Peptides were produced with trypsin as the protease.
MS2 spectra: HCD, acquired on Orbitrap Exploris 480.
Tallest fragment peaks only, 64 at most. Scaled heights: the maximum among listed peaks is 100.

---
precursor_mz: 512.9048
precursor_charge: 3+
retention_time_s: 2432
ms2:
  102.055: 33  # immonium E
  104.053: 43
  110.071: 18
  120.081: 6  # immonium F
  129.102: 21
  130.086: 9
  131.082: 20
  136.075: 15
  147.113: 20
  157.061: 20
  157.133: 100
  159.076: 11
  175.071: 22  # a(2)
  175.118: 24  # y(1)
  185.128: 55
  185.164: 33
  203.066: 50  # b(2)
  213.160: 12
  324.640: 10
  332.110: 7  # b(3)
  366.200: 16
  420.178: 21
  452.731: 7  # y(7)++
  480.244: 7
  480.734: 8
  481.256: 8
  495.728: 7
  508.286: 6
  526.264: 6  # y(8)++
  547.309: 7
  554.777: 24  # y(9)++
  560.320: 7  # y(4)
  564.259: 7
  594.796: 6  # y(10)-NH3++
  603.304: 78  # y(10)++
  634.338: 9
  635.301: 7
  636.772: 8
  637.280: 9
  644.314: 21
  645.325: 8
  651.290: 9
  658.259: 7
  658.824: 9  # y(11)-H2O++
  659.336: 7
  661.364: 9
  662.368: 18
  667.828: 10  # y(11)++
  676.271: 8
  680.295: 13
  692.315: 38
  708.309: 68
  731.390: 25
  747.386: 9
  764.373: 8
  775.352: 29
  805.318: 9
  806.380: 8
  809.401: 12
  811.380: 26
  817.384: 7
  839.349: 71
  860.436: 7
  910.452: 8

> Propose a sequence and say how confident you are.
SDEPGFQTDQTRR, 99%

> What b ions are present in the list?
b2 and b3.

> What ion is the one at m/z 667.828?
You are looking at y(11)++ at m/z 667.828, which corresponds to the last 11 residues (EPGFQTDQTRR), charge 2+.

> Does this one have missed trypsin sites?
missed=1; after R12.